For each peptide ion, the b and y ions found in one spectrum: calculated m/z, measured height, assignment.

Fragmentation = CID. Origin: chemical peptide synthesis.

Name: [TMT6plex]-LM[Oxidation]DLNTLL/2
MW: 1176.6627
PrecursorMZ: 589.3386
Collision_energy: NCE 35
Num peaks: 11
245.186 8 y2+
343.254 41 b1+
346.234 3 y3+
460.277 15 y4+
490.290 100 b2+
573.361 26 y5+
688.388 3 y6+
718.401 8 b4+
832.444 8 b5+
933.491 36 b6+
1046.575 5 b7+

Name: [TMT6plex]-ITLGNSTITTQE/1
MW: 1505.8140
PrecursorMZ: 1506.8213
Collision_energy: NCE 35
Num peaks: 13
444.302 5 b2+
557.386 13 b3+
614.407 11 b4+
728.450 28 b5+
815.482 26 b6+
916.530 66 b7+
950.443 2 y9+
1029.614 100 b8+
1063.527 2 y10+
1130.662 66 b9+
1164.574 6 y11+
1231.710 31 b10+
1359.768 75 b11+

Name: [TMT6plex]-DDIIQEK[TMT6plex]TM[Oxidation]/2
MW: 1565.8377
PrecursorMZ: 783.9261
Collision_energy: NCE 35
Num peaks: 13
345.197 29 b1+
460.224 100 b2+
573.308 29 b3+
624.359 14 y3+
650.879 57 b7++
686.392 43 b4+
701.403 71 b8++
814.451 29 b5+
881.460 14 y5+
943.493 43 b6+
994.544 29 y6+
1107.628 29 y7+
1222.655 14 y8+

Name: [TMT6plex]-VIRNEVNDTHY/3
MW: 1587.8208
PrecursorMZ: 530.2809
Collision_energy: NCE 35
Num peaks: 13
182.081 2 y1+
299.716 2 b3++
319.140 6 y2+
356.737 1 b4++
420.188 28 y3+
421.258 14 b5++
442.323 1 b2+
470.793 36 b6++
585.327 72 b8++
635.851 100 b9++
649.258 2 y5+
704.381 15 b10++
748.326 2 y6+

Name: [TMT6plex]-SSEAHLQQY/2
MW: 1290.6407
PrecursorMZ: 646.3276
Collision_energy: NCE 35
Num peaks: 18
310.140 13 y2+
371.190 9 b5++
380.193 2 y6++
404.234 4 b2+
427.732 18 b6++
438.198 9 y3+
444.714 4 y7++
488.230 2 y8++
491.761 93 b7++
533.277 20 b3+
551.282 7 y4+
555.791 100 b8++
604.314 13 b4+
688.341 5 y5+
741.373 33 b5+
759.378 5 y6+
854.457 49 b6+
982.516 45 b7+

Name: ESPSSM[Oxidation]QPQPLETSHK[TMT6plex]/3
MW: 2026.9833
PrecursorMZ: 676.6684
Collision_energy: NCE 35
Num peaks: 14
351.211 3 y4++
376.276 3 y1+
513.335 3 y2+
520.801 15 y7++
584.830 3 y8++
600.367 5 y3+
633.356 100 y9++
635.234 5 b6+
697.385 10 y10++
763.293 3 b7+
770.903 21 y11++
814.419 10 y12++
857.935 5 y13++
906.462 5 y14++

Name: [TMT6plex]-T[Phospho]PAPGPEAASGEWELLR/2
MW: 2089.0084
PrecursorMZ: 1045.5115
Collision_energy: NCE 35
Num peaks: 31
401.287 2 y3+
411.184 31 b1+
530.330 2 y4+
579.274 25 b3+
676.327 1 b4+
679.341 1 y12++
716.409 11 y5+
733.348 6 b5+
756.378 20 y14++
791.897 1 y15++
830.401 1 b6+
840.423 6 y16++
845.452 3 y6+
902.473 6 y7+
959.444 10 b7+
989.505 12 y8+
1030.481 4 b8+
1060.542 6 y9+
1101.518 4 b9+
1131.579 13 y10+
1188.550 2 b10+
1245.571 1 b11+
1357.675 9 y12+
1374.614 5 b12+
1414.696 5 y13+
1511.749 57 y14+
1560.693 1 b13+
1582.786 3 y15+
1679.839 100 y16+
1689.736 3 b14+
1915.904 3 b16+

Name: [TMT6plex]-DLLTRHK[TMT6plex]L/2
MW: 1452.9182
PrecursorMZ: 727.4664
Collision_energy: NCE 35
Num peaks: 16
345.197 7 b1+
442.287 2 y5++
458.281 4 b2+
489.360 8 y2+
498.829 7 y6++
555.371 100 y7++
571.365 7 b3+
626.419 18 y3+
661.919 24 b7++
672.413 7 b4+
782.520 3 y4+
828.514 7 b5+
883.568 5 y5+
965.573 3 b6+
996.652 4 y6+
1109.736 8 y7+